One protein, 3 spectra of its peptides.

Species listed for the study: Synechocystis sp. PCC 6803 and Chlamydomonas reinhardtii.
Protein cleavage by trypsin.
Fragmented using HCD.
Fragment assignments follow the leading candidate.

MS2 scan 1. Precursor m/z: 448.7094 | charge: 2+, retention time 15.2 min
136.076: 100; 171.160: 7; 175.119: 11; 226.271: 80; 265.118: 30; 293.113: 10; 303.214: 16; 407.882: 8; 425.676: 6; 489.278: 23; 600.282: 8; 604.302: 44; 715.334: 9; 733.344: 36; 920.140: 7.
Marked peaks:
y1	175.119
y2	303.214
y4	489.278
y5	604.302
y6	733.344
b2	293.113
y6-H2O	715.334
a2	265.118
Y immonium	136.076
Candidate: YEDGEKR
Est. probability: 99%

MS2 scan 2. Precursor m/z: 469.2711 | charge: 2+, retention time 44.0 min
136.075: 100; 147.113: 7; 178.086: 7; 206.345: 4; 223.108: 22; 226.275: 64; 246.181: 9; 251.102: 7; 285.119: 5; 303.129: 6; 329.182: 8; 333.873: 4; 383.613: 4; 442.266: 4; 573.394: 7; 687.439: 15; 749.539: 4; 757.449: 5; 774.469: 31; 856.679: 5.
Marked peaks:
y1	147.113
y2	246.181
y5	573.394
y6	687.439
y7	774.469
b2	251.102
y7-NH3	757.449
a2	223.108
internal SNT-H2O	285.119
internal SNT	303.129
internal NTL	329.182
internal NTLI	442.266
Y immonium	136.075
Candidate: YSNTLIVK
Est. probability: 99%

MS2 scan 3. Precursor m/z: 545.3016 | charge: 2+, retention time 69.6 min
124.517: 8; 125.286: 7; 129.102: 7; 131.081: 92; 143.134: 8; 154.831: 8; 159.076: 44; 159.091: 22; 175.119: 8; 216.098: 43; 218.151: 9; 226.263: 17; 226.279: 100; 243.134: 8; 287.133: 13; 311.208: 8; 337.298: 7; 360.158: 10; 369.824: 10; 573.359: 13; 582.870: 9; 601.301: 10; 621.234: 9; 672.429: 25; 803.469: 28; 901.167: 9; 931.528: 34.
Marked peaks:
y2	218.151
y5	573.359
y6	672.429
y7	803.469
y9	931.528
b2	159.076
b3	216.098
b4	287.133
y1-H2O	129.102
a2	131.081
internal EI	243.134
internal MVE	360.158
Candidate: SAGAMVEILAK
Est. probability: 99%

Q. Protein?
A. Large ribosomal subunit protein uL2c (rpl2, Q8HTL2, Chlamydomonas reinhardtii).

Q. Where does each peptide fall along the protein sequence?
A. YEDGEKR (98-104), SAGAMVEILAK (159-169), YSNTLIVK (267-274).

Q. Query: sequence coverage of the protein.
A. They cover 9% of the protein, 26 of its 278 residues.